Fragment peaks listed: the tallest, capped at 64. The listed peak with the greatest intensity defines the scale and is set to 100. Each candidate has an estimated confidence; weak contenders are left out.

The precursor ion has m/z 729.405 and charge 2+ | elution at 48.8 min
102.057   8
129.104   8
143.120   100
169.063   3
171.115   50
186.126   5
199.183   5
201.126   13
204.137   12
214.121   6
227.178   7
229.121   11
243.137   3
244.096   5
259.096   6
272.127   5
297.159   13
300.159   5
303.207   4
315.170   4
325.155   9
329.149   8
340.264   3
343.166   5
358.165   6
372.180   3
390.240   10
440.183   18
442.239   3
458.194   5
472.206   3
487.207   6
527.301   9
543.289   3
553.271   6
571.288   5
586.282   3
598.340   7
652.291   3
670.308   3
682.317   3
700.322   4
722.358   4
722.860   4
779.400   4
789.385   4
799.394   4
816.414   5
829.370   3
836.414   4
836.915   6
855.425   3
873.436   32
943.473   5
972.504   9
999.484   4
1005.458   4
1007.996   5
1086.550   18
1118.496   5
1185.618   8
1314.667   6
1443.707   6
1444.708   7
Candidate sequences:
* LLLIDTPESNTNK | 90%
PTMs: none
Chemical formula: C63H108N16O23
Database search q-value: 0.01
From protein: Thermonuclease family protein (RAK27_07500, A0AAW9JSK3)
Species: Carnobacterium maltaromaticum
Residues the ladder does not order: D5-T6, P7-K13
Explained peaks: b2 227.178, a2 199.183, y9 1005.458, y7 789.385, b3 340.264

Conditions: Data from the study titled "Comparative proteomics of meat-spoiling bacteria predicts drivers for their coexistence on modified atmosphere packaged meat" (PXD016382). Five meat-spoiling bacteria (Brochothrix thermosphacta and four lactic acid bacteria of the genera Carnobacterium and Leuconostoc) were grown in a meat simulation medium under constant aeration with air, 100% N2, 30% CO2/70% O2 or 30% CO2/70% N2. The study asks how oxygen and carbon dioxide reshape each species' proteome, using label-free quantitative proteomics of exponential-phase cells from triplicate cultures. Sample conditions: material: bacterial cells; medium: meat simulation medium; time: exponential growth phase. Protease: trypsin. Instrument used: Q Exactive HF-X. Fragmentation used: HCD.